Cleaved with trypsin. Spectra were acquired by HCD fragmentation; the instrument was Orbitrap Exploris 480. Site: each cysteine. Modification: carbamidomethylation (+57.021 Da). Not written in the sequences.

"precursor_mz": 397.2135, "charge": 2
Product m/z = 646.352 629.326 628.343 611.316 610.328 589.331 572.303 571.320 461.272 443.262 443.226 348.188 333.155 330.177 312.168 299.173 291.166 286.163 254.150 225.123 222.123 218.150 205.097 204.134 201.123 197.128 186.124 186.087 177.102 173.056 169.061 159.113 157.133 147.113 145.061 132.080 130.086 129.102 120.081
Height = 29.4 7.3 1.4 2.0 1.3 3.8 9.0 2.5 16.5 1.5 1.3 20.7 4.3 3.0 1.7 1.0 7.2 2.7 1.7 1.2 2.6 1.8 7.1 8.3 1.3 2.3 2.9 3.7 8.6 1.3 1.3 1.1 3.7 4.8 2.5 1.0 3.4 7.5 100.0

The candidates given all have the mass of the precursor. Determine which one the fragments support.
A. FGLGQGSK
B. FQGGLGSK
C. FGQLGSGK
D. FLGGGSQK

FGQLGSGK, labeled C. Matched fragment ions of the b and y series: 5 for A, 5 for B, 9 for C and 2 for D.

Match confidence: high, 99%
Marked peaks: Imm-F at 120.081, y7+ at 646.352, y4+ at 348.188, y5+ at 461.272, y6-NH3+ at 572.303, a2+ at 177.102, y2+ at 204.134, y1-H2O+ at 129.102, y7-NH3+ at 629.326, y3+ at 291.166, b2+ at 205.097, y1+ at 147.113, b3+ at 333.155, y6+ at 589.331, GQ internal at 186.087, y1-NH3+ at 130.086, y4-H2O+ at 330.177, y2-H2O+ at 186.124, y6-H2O++ at 286.163, y6-H2O+ at 571.320, GS internal at 145.061, y5-H2O+ at 443.262, y7-H2O+ at 628.343, GQL internal at 299.173